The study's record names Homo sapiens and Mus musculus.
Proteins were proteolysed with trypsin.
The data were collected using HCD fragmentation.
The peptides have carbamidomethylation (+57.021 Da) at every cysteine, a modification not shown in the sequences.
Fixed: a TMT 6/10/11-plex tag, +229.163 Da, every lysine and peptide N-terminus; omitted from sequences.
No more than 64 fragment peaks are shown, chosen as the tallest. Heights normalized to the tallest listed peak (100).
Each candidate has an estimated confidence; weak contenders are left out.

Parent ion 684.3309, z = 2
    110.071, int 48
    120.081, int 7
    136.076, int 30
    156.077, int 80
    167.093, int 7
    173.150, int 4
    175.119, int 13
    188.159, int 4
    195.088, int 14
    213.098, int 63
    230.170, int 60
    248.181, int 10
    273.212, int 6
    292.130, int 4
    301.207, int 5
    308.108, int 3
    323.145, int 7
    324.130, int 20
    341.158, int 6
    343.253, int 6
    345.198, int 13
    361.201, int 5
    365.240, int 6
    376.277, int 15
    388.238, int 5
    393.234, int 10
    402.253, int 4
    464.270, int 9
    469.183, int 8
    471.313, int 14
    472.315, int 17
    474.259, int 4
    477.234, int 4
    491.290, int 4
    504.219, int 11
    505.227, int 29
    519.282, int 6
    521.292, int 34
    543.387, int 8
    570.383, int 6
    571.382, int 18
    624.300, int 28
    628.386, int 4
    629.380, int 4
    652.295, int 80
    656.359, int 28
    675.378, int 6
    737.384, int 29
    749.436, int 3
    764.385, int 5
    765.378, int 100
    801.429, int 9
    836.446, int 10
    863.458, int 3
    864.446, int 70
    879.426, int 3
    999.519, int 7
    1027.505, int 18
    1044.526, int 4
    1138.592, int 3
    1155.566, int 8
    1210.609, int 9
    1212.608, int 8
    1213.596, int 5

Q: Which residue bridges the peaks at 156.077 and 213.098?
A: Gap of 57.021 observed, consistent with residue mass 57.021 for glycine (G).

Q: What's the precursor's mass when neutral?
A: 1366.647 Da, found by subtracting 1.00728 from the m/z and multiplying the difference by 2.

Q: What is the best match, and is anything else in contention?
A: DCFIVYQGH
Conf.: 0.99
Also possible: none in contention

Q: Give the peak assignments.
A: imm H = 110.071 | imm F = 120.081 | imm Y = 136.076 | y1 = 156.077 | y2-H2O = 195.088 | y2 = 213.098 | whole tag = 230.170 | int. YQ = 292.130 | int. CF = 308.108 | y3-H2O = 323.145 | y3-NH3 = 324.130 | y3 = 341.158 | b1 = 345.198 | a2 = 477.234 | y4 = 504.219 | b2 = 505.227 | a3 = 624.300 | b3 = 652.295 | a4 = 737.384 | b4 = 765.378 | b5 = 864.446 | a6 = 999.519 | b6 = 1027.505 | b7 = 1155.566 | b8 = 1212.608

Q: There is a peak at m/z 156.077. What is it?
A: The peak at m/z 156.077 comes from y1, that is, the last residue (H), charge 1+.

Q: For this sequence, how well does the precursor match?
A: We calculate m/z 684.3344, so the error is -5.1 ppm.

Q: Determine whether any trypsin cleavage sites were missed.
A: There are none.